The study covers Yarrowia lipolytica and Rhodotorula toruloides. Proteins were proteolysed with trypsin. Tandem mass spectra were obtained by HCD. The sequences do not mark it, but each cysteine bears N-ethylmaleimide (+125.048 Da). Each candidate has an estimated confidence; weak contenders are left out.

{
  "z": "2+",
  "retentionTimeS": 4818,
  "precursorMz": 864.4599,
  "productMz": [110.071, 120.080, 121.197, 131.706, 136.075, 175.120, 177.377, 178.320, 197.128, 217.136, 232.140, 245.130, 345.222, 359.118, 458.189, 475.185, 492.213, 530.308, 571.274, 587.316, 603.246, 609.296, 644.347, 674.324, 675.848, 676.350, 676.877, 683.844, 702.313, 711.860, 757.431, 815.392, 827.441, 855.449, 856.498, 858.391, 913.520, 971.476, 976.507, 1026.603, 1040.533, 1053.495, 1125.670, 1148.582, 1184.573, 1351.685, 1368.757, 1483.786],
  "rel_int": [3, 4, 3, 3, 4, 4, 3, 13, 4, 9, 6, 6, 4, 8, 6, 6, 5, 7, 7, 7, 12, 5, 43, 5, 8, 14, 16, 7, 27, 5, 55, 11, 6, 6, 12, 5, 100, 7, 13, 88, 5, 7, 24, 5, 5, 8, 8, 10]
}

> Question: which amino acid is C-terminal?
Arginine, symbol R.

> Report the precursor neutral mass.
1726.905 Da, from (m/z − 1.00728) × 2.

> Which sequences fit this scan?
MLDDQVIGVLGGGQLGR
How sure: 0.99
Competing matches: nothing close

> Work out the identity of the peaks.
[(175.120, "y1"), (232.140, "y2"), (345.222, "y3"), (530.308, "y5"), (644.347, "y7"), (757.431, "y8"), (856.498, "y9"), (913.520, "y10"), (1026.603, "y11"), (1125.670, "y12"), (1368.757, "y14"), (1483.786, "y15"), (245.130, "b2"), (475.185, "b4"), (603.246, "b5"), (702.313, "b6"), (815.392, "b7"), (971.476, "b9"), (217.136, "a2"), (855.449, "parent-18(2+)"), (359.118, "DDQ internal"), (458.189, "DDQV internal")]

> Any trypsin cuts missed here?
No.

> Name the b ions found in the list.
b2, b4, b5, b6, b7 and b9.